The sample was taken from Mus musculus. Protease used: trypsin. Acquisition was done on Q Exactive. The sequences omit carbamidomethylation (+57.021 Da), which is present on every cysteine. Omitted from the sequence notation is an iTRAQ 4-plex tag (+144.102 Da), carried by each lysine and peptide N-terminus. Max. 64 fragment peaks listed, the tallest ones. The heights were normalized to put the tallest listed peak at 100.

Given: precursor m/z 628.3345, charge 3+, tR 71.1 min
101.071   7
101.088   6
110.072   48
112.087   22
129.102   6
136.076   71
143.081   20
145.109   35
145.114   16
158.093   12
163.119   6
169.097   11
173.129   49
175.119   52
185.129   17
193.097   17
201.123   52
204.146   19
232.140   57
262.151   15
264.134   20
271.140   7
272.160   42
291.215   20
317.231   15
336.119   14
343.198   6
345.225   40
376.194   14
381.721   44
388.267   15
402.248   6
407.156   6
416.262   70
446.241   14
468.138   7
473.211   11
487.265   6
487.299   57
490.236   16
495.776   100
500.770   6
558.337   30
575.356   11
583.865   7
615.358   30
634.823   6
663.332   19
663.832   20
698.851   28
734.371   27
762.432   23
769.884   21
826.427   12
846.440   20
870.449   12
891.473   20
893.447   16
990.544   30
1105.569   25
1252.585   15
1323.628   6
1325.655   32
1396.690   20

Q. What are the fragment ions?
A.
y1 +R: 175.119
y2 +S: 262.151
y3 +N: 376.194
y4 +N: 490.236
y5 +K: 762.432
y5^2+: 381.721
y6 +E: 891.473
y6^2+: 446.241
y7 +V: 990.544
y7^2+: 495.776
y8 +D: 1105.569
y9^2+ +Y: 634.823
y10 +G: 1325.655
y10^2+: 663.332
y11 +A: 1396.690
y11^2+: 698.851
y12^2+ +A: 734.371
y13^2+ +A: 769.884
y14^2+ +L: 826.427
b1 +S: 232.140
b2 +L: 345.225
b3 +A: 416.262
b4 +A: 487.299
b5 +A: 558.337
b6 +G: 615.358
b8 +YD: 893.447
y1-NH3: 158.093
y4-NH3: 473.211
y7-NH3^2+: 487.265
a1: 204.146
a2: 317.231
a3: 388.267
int. AA: 143.081
int. LA: 185.129
int. AAAG: 271.140
int. GYD: 336.119
int. EK: 402.248
int. AGYD: 407.156
R-NH3 immonium: 112.087
Y immonium: 136.076
cleaved tag: 145.109
y10^2+ isotope: 663.832

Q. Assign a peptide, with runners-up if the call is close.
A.
  SLAAAGYDVEKNNSR | confident, 99%

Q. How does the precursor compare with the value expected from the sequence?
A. The calculated value is m/z 628.3336, and the resulting error is +1.5 ppm.